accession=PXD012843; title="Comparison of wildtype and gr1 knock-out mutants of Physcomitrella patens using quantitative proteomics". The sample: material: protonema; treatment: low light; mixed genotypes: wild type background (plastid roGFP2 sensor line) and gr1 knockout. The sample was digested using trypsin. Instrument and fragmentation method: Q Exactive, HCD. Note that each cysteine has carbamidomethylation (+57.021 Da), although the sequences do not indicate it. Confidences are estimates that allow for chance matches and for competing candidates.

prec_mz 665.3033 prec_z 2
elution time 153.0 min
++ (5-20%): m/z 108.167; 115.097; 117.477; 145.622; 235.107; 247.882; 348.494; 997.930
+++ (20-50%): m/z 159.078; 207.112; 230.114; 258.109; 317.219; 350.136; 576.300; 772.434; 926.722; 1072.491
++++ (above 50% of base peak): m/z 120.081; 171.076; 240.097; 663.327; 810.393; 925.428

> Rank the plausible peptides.
1. [+42.0106]-GASFDFSGSDGLK	0.99

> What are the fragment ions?
240.097  b3-H2O
120.081  imm(F)
925.428  y9
171.076  b2
663.327  y7
810.393  y8
258.109  b3
207.112  int. SF-CO
350.136  int. SFD
317.219  y3
1072.491  y10
576.300  y6
159.078  int. AS
230.114  a3
235.107  int. SF

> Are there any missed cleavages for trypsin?
Zero missed sites.

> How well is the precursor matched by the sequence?
Calculated m/z: 665.3015; error: +2.7 ppm.

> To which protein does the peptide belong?
Translation elongation factor EF1B beta/delta subunit guanine nucleotide exchange domain-containing protein (LOC112287604, A9T0G3), residues 2 to 14.

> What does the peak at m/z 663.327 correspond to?
Peak at m/z 663.327, assigned y7: the last 7 residues (SGSDGLK), charge 1+.